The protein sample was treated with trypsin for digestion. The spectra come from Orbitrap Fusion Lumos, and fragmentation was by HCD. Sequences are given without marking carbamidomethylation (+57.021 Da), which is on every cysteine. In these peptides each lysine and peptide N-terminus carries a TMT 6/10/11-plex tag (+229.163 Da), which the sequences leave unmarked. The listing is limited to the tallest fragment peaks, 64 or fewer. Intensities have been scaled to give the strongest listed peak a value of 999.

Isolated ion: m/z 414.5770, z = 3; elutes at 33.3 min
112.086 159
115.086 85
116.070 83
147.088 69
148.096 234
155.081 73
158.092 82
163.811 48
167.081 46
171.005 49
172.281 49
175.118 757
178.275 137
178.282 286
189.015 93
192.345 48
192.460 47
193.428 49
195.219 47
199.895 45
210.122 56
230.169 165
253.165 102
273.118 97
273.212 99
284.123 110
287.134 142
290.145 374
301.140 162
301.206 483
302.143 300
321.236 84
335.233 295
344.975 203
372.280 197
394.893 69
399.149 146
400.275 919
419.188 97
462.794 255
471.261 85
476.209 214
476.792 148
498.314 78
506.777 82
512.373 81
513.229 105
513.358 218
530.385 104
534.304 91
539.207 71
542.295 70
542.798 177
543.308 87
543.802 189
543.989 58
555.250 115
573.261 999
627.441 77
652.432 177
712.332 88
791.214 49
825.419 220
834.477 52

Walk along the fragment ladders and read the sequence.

Neutral mass 1240.709 Da (precursor m/z 414.5770, 3+).

y series, C-terminal residue first, counted from water plus a proton (19.018):
y1 175.118: +156.100 = R
y2 290.145: +115.027 = D
y3 419.188: +129.043 = E
y4 476.209: +57.021 = G
y5 573.261: +97.052 = P
How far from the last y ion to MH+? 668.46 = a gap of unknown composition

For the b series, read from the N-terminus and start from a proton (1.007):
b1 301.206: +300.199 = A with the terminal +229.16
b2 400.275: +99.069 = V
b3 513.358: +113.083 = L/I

From b 513.358, y 573.261 and the neutral mass: 156.10 = R

Calculated mass 1240.709 Da; matched peptide AVIRPGEDR. The mass differences alone cannot distinguish L from I.

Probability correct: 99%
Labelled peaks: 175.12 = y1+, 290.15 = y2+, 419.19 = y3+, 476.21 = y4+, 573.26 = y5+, 287.13 = y5++, 471.26 = y8++, 301.21 = b1+, 400.28 = b2+, 513.36 = b3+, 335.23 = b4++, 476.79 = b7++, 534.30 = b8++, 158.09 = y1-NH3+, 273.12 = y2-NH3+, 555.25 = y5-H2O+, 712.33 = y6-NH3+, 825.42 = y7-NH3+, 652.43 = b4-NH3+, 273.21 = a1+, 372.28 = a2+, 155.08 = internal PG, 284.12 = internal PGE, 399.15 = internal PGED, 112.09 = immonium R-NH3, 230.17 = whole tag